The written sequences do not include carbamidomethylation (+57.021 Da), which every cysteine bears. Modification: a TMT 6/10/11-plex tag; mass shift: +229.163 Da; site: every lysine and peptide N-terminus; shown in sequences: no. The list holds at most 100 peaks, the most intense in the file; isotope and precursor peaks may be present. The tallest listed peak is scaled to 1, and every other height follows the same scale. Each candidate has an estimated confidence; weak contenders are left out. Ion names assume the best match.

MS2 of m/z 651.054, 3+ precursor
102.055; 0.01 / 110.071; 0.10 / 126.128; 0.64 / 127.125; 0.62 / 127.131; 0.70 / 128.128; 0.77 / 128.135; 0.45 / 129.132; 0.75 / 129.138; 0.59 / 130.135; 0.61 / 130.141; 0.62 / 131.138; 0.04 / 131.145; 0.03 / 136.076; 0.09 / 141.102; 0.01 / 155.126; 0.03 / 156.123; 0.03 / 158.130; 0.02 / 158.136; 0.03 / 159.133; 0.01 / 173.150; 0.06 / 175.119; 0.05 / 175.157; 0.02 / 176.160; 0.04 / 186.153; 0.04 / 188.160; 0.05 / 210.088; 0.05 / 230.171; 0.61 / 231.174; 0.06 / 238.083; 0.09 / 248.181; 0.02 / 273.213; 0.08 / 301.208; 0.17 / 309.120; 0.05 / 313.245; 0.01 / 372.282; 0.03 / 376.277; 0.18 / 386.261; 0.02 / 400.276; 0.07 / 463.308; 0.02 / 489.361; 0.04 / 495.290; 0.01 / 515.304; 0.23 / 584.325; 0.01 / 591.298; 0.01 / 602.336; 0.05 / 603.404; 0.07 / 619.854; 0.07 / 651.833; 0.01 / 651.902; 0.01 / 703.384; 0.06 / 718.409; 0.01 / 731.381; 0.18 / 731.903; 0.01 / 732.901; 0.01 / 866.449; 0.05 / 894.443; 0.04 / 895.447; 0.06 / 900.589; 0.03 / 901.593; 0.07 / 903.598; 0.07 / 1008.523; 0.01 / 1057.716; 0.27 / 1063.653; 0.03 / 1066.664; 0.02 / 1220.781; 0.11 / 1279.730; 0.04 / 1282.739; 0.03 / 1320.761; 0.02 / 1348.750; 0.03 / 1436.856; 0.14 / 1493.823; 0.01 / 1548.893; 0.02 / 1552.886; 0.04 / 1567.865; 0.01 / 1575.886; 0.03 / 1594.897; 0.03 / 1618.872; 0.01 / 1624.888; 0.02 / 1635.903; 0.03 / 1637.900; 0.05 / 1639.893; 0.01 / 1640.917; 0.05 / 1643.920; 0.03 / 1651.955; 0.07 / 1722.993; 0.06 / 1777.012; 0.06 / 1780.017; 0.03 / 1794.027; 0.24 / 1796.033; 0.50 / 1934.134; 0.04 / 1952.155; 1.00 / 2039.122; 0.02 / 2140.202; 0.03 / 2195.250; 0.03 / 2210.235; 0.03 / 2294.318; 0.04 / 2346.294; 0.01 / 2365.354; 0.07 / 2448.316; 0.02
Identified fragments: [(376.277, "y1 +K"), (489.361, "y2 +I"), (603.404, "y3 +N"), (1057.716, "y5 +PK"), (1220.781, "y6 +Y"), (1436.856, "y8 +SE"), (301.208, "b1 +A"), (400.276, "b2 +V"), (515.304, "b3 +D"), (602.336, "b4 +S"), (731.381, "b5 +E"), (894.443, "b6 +Y"), (1348.750, "b8 +PK"), (731.903, "b9^2 +N"), (1575.886, "b10 +I"), (584.325, "b4-18"), (273.213, "a1"), (372.282, "a2"), (703.384, "a5"), (866.449, "a6"), (1320.761, "a8"), (102.055, "Imm-E"), (136.076, "Imm-Y"), (230.171, "whole tag"), (126.128, "reporter ion"), (127.125, "reporter ion"), (127.131, "reporter ion"), (128.128, "reporter ion"), (128.135, "reporter ion"), (129.132, "reporter ion"), (129.138, "reporter ion"), (130.135, "reporter ion"), (130.141, "reporter ion"), (131.138, "reporter ion"), (131.145, "reporter ion"), (231.174, "whole tag isotope")]
ID: AVDSEYPKNIK
Conf.: secure
Chemical formula: C80[13C]12H150N17[15N]3O25 | Calculated monoisotopic mass: 1950.1395 Da | Cleavages seen: 9 of 10 | Protein match: Matrix metalloproteinase-14 (MMP14, P50281) | Residues: 444-454 | Species: Homo sapiens | Neutral mass: 1950.140 Da

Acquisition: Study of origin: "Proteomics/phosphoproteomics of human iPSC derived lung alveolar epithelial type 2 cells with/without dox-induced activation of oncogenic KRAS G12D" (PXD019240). Species of origin: Homo sapiens. The sample: strain: iPSC line with NKX2-1 GFP and SFTPC tdTomato reporters; material: iPSC-derived alveolar epithelial type 2 cells; genotype: doxycycline-inducible KRAS G12D in AAVS1; extract: whole proteome; tmt mix: doxycycline vs vehicle. Cleavage enzyme: trypsin. The instrument in this experiment was Q Exactive HF-X. Where isotope peaks gave a fragment's charge, it was converted to its singly charged m/z.